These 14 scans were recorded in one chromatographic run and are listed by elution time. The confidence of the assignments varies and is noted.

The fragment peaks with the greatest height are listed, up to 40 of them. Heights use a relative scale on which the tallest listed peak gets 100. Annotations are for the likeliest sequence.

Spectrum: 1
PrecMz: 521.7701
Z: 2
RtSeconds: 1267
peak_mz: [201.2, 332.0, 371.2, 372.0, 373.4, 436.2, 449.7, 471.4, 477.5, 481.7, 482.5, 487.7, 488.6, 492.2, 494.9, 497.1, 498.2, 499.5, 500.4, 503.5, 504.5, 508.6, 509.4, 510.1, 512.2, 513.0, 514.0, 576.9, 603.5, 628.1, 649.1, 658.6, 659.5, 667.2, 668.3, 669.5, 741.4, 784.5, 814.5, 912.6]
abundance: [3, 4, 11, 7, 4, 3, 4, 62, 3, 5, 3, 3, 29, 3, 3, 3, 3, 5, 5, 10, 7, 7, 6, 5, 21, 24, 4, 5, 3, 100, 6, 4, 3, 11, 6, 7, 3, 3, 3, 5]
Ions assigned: none
Ranking: unassigned
Neutral mass: 1041.526 Da

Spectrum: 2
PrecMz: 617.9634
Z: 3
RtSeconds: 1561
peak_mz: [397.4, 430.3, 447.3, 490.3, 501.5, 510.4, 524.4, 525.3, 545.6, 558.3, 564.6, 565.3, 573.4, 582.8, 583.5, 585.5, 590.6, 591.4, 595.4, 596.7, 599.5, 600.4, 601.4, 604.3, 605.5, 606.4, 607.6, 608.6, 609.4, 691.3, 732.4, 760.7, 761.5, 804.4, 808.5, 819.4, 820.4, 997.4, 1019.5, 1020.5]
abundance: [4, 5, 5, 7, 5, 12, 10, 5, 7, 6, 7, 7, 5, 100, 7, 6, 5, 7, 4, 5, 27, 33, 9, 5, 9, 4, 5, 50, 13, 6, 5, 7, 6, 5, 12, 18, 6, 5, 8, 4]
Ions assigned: none
Ranking: no peptide assigned
Neutral mass: 1850.868 Da

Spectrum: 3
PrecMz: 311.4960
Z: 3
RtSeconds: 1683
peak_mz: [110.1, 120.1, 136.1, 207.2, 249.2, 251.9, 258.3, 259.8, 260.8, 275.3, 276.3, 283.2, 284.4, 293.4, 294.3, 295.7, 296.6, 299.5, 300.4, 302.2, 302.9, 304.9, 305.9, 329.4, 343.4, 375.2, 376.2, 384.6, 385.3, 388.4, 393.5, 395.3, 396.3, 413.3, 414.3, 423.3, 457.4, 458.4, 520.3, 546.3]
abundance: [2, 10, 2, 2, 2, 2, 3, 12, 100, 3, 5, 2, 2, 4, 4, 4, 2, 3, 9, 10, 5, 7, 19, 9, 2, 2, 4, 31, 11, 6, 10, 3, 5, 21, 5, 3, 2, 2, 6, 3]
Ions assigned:
423.3  y3 +FTR
520.3  y4 +P
260.8  y4 2+
393.5  y6 2+ +QH
413.3  b3 +FQH
395.3  b3-H2O
396.3  b3-NH3
385.3  a3
329.4  b5 2+ or y5 2+
384.6  y6-H2O 2+ or y6-NH3 2+
305.9  p-H2O 3+
110.1  immonium H
120.1  immonium F
414.3  b3 13C
Ranking:
1) FQHPFTR (likely, 75%)
Neutral mass: 931.466 Da

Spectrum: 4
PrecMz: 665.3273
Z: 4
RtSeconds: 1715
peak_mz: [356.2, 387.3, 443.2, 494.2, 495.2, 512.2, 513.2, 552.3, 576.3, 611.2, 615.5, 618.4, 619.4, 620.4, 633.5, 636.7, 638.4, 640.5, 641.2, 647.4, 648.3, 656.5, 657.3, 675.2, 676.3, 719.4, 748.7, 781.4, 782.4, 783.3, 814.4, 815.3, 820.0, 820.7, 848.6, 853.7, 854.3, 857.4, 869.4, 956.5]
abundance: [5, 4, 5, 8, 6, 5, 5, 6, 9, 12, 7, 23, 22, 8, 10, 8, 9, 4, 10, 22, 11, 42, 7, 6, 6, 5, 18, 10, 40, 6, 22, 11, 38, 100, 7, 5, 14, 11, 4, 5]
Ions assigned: none
Ranking: unassigned
Neutral mass: 2657.280 Da

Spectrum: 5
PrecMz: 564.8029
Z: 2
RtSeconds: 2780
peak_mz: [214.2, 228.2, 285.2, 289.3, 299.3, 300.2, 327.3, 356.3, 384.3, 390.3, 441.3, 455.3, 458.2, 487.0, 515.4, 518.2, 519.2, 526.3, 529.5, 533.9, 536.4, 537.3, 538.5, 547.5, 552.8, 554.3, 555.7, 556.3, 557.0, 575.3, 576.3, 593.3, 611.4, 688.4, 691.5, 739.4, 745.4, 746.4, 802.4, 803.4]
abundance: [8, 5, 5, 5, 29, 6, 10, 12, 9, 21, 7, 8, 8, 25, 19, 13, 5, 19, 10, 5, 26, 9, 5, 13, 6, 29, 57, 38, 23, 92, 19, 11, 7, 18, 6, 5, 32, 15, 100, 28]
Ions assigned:
390.3  y3 +SQR
688.4  y6 +NSP
458.2  y8 2+ +AR
536.4  y9 2+ +R
214.2  b2 +GR
441.3  b4 +AR
739.4  b7 +NSP
555.7  p-H2O 2+
Ranking:
1) GRARNSPSQR (probable, 85%)
Calculated mass: 1127.5908 Da | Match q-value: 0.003 | Neutral mass: 1127.591 Da

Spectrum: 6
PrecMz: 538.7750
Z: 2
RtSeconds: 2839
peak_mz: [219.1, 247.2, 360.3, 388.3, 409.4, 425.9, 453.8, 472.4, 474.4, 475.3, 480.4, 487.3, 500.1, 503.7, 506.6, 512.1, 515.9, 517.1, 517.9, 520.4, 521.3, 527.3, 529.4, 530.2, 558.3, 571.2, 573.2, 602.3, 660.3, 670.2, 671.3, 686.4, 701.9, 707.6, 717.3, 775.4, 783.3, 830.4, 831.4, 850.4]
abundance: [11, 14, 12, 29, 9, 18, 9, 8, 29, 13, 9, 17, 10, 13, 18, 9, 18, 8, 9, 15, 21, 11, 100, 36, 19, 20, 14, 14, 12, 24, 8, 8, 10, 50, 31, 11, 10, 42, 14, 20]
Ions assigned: none
Ranking: not identified
Neutral mass: 1075.535 Da

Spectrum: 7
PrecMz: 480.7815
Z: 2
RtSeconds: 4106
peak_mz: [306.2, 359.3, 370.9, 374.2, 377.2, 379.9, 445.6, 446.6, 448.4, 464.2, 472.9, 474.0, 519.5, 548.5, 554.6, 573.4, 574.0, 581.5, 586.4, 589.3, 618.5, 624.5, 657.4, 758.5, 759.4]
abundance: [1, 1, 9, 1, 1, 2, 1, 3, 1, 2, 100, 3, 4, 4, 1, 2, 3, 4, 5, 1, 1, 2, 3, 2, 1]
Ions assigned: none
Ranking: no confident match
Neutral mass: 959.548 Da

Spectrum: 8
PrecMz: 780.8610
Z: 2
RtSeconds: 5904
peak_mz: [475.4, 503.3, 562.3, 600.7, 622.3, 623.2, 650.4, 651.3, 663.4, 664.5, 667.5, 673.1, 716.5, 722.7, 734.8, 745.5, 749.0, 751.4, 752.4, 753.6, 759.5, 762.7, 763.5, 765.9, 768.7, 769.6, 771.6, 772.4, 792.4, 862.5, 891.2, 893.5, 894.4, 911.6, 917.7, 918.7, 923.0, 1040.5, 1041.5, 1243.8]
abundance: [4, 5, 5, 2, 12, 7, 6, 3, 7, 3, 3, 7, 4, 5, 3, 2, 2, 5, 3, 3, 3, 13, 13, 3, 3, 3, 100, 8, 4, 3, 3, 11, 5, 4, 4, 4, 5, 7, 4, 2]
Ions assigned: none
Ranking: unassigned
Neutral mass: 1559.707 Da

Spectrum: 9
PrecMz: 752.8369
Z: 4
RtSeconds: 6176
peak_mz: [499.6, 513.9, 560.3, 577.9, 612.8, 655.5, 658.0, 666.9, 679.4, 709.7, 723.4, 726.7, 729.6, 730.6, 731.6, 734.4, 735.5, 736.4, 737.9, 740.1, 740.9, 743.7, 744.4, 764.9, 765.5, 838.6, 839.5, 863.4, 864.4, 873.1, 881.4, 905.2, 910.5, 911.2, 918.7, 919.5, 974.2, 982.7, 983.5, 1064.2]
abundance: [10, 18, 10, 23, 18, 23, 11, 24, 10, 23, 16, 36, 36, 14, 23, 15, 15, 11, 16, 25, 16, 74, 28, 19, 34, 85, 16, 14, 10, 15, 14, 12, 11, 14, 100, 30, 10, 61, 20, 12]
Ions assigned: none
Ranking: no peptide assigned
Neutral mass: 3007.318 Da

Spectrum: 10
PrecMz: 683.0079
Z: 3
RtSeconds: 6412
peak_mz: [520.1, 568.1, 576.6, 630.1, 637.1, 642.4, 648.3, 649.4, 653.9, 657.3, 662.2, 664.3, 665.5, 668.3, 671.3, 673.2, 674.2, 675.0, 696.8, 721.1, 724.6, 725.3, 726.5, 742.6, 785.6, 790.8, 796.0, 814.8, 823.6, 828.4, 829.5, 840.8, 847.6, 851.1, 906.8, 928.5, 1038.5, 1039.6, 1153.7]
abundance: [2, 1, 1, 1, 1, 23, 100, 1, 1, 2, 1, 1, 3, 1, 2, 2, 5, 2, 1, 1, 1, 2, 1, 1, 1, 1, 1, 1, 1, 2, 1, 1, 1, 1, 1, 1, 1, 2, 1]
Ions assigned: none
Ranking: unknown
Neutral mass: 2046.002 Da

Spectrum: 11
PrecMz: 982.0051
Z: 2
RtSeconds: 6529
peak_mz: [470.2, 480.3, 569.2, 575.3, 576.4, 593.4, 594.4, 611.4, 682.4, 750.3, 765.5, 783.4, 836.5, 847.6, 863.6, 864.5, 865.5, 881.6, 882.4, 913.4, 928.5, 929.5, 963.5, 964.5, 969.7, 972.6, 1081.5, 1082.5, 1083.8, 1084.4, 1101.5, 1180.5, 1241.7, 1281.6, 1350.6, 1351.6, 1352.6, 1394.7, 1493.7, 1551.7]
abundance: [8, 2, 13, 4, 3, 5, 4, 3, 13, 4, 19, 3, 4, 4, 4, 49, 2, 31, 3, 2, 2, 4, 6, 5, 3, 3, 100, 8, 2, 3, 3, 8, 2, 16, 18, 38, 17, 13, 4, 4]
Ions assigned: none
Ranking: unassigned
Neutral mass: 1961.996 Da

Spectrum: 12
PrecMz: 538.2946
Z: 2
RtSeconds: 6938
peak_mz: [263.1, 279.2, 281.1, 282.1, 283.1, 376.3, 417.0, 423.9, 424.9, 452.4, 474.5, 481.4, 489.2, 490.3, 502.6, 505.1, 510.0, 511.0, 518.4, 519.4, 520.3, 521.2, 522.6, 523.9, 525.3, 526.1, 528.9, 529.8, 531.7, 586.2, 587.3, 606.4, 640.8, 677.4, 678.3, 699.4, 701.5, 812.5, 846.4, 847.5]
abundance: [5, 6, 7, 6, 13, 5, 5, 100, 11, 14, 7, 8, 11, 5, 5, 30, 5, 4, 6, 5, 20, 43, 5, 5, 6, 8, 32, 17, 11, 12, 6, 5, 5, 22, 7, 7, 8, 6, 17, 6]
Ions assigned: none
Ranking: unknown
Neutral mass: 1074.575 Da

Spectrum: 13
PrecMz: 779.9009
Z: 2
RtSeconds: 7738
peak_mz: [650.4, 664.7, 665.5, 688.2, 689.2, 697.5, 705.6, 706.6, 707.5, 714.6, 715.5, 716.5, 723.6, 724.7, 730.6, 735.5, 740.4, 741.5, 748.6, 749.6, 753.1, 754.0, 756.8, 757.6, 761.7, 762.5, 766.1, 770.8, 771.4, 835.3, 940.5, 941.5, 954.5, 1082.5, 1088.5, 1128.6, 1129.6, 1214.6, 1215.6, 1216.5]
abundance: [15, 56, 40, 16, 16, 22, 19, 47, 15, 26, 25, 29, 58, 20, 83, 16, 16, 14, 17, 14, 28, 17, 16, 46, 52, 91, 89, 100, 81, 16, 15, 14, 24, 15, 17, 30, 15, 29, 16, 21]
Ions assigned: none
Ranking: unknown
Neutral mass: 1557.787 Da

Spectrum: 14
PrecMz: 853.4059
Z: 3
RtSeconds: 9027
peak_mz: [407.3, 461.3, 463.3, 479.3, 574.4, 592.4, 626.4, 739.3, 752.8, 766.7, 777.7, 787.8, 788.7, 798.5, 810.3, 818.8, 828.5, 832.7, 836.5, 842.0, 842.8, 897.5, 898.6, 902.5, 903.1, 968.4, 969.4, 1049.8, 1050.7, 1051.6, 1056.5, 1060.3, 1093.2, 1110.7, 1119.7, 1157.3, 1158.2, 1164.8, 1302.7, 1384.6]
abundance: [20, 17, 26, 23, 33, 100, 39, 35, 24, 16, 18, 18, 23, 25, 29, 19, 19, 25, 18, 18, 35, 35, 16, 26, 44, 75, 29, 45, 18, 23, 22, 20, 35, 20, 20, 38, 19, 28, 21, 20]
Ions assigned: none
Ranking: not identified
Neutral mass: 2557.196 Da

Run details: Source organism: Magallana gigas. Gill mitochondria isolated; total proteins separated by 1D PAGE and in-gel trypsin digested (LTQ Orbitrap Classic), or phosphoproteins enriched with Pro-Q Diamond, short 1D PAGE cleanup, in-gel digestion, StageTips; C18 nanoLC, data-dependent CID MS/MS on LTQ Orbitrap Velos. Sample details: material: gill mitochondria; extract: phosphoprotein-enriched mitochondrial proteins. The digestion used trypsin. Acquired with CID fragmentation. The fragment scans are low resolution (about ±0.5 m/z).